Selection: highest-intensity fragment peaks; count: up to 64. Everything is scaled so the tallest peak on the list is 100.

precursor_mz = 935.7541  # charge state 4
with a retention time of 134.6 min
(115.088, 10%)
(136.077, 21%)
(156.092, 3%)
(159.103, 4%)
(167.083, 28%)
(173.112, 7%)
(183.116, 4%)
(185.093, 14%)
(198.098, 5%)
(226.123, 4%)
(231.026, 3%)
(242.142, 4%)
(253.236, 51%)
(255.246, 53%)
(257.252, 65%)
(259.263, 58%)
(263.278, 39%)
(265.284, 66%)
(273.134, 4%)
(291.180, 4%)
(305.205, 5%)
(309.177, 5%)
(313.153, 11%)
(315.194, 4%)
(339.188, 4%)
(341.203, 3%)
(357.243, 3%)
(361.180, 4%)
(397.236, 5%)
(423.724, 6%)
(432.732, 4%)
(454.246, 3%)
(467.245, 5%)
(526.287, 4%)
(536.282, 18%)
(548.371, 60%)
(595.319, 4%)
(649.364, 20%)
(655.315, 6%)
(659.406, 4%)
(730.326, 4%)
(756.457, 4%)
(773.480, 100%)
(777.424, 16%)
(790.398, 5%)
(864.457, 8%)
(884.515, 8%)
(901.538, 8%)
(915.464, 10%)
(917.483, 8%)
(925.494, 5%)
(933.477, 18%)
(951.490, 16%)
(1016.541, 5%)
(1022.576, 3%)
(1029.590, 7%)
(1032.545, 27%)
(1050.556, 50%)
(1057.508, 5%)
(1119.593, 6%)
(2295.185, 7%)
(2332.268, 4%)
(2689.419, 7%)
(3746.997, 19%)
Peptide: [TMTpro]-AC[Carbamidomethyl]LQSSVPSVLGPSSTVNSITASYQQPQPK[TMTpro]
Estimated confidence: strong
Other contenders: n/a
Monoisotopic mass: 3738.9748 Da
Precursor mass error: +3.3 ppm
Cleavages seen: 10 of 29
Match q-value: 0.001
Source protein: Elongator complex protein 1 (Elp1, G3H9F5)
Protein positions: 1272-1301
Specificity: one end was not made by the enzyme
Residues the ladder does not order: A1-C2, P8-Y24, P27-Q28, P29-K30
Explained peaks: 136.077 = immonium Y, 536.282 = b2, 548.371 = y2, 649.364 = b3, 659.406 = y3-NH3, 756.457 = y4-NH3, 773.480 = y4, 777.424 = b4, 864.457 = b5, 884.515 = y5-NH3, 901.538 = y5, 933.477 = b6-H2O, 951.490 = b6, 1029.590 = y6, 1032.545 = b7-H2O, 1050.556 = b7

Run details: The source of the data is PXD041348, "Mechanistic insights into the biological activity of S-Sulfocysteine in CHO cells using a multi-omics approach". Species of origin: Cricetulus griseus. Experimental condition: run type: fraction series; strain: CHO-K1 GS; material: cells; extract: tryptic peptides, high pH reversed-phase fraction; fraction: fraction 4. The protease used was trypsin. The mass spectrometer used for acquisition was timsTOF Pro.